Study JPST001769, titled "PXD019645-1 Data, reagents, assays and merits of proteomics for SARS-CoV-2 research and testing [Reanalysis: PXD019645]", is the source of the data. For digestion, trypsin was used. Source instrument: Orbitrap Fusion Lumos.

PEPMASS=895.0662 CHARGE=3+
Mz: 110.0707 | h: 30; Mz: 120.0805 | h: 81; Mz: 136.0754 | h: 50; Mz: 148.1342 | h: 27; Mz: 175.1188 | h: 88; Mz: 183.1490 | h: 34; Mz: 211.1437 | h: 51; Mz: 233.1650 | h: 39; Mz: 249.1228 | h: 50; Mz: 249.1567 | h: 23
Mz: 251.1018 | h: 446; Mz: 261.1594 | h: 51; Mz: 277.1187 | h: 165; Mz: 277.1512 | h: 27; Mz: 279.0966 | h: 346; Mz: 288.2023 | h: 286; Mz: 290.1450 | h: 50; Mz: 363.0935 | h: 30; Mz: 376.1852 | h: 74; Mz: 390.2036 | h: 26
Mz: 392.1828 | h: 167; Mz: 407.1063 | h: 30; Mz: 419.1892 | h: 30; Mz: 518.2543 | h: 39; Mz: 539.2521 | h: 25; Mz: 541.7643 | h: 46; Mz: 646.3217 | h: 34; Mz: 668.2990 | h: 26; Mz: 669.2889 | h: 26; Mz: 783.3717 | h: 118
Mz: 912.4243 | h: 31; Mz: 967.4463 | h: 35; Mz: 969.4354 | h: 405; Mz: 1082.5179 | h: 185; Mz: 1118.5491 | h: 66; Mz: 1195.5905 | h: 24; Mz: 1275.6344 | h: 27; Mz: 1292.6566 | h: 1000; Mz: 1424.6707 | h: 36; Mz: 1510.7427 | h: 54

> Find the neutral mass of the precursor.
The m/z less the proton mass (1.00728), all multiplied by 3, is 2682.177 Da.

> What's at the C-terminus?
Residue: arginine (R).

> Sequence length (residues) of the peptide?
Residue count: 22.

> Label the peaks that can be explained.
imm. H (110.0707), imm. F (120.0805), imm. Y (136.0754), y1 (175.1188), internal PL-CO (183.1490), internal PL (211.1437), internal IF-CO (233.1650), internal FE-CO (249.1228), a2 (251.1018), internal IF (261.1594), internal FE (277.1187), b2 (279.0966), y2 (290.1450), internal DC(+57.02)S (363.0935), internal FEV (376.1852), internal IFE (390.2036), b3 (392.1828), internal MDC(+57.02) (407.1063), y3 (419.1892), y4 (518.2543), b4 (539.2521), y9²⁺ (541.7643), y5 (646.3217), b5 (668.2990), y6 (783.3717), y7 (912.4243), y8 (969.4354), y9 (1082.5179), y10 (1195.5905), y11-NH3 (1275.6344), y11 (1292.6566), y13 (1510.7427)

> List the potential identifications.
{"DYIFEVMDC(+57.02)SMPLIGEHQVEDR": 0.99}

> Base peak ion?
The peak at m/z 1292.6566 belongs to y11, i.e. the last 11 residues (PLIGEHQVEDR), charge 1+.